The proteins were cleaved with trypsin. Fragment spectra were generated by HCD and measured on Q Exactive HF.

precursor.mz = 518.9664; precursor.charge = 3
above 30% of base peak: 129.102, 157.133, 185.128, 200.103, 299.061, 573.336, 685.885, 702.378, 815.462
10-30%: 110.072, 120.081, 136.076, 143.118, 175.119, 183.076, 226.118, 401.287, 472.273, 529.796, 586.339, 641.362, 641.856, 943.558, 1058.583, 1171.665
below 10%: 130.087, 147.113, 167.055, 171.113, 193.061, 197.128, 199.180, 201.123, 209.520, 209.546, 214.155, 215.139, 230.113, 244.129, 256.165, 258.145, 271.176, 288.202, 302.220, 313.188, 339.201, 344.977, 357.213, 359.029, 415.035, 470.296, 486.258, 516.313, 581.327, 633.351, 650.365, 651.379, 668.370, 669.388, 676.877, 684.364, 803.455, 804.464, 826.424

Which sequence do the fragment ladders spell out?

Precursor m/z = 518.9664, charge = 3+, neutral mass = 1553.877 Da.

Beginning at water plus a proton (19.018), read the y ions from the C-terminus:
y1 175.119: +156.101 = R
y2 288.202: +113.083 = L/I
y3 401.287: +113.085 = L/I
y4 516.313: +115.026 = D
y5 573.336: +57.023 = G
y6 702.378: +129.042 = E
y7 815.462: +113.084 = L/I
y8 943.558: +128.096 = K
y9 1058.583: +115.025 = D
y10 1171.665: +113.082 = L/I
What remains between the final y ion and the whole peptide (MH+)? 383.22 = residues not identified by this step

The b series goes from the N-terminus, and its starting value is a proton (1.007):
b2 185.128: +184.121 = a gap that could be A + L/I
b3 256.165: +71.037 = A

Between the cleavages of b 256.165 and y 1171.665, by the precursor mass: 128.06 = Q

So far the sequence reads (184.121 Da)AQLDKLEGDLLR, with masses in place of the unread parts. Mass does not tell L from I, so L stands for either.

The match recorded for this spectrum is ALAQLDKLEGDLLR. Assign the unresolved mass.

The gap of 184.121 is AL, calculated 184.121.
Its calculated mass is 1553.878 Da, and the precursor gives 1553.877.

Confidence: confident, 99%
Marked peaks:
| m/z | ion |
|---|---|
| 157.13 | a2 |
| 175.12 | y1 |
| 185.13 | b2 |
| 200.10 | AQ internal |
| 244.13 | DK internal |
| 256.17 | b3 |
| 271.18 | y2-NH3 |
| 288.20 | y2 |
| 313.19 | LAQ internal |
| 357.21 | LDK internal |
| 401.29 | y3 |
| 470.30 | LDKL internal |
| 486.26 | DKLE internal |
| 516.31 | y4 |
| 529.80 | y9++ |
| 573.34 | y5 |
| 586.34 | y10++ |
| 641.36 | y11-H2O++ |
| 641.86 | y11-NH3++ |
| 650.37 | y11++ |
| 676.88 | y12-H2O++ |
| 684.36 | y6-H2O |
| 685.89 | y12++ |
| 702.38 | y6 |
| 815.46 | y7 |
| 943.56 | y8 |
| 1058.58 | y9 |
| 1171.67 | y10 |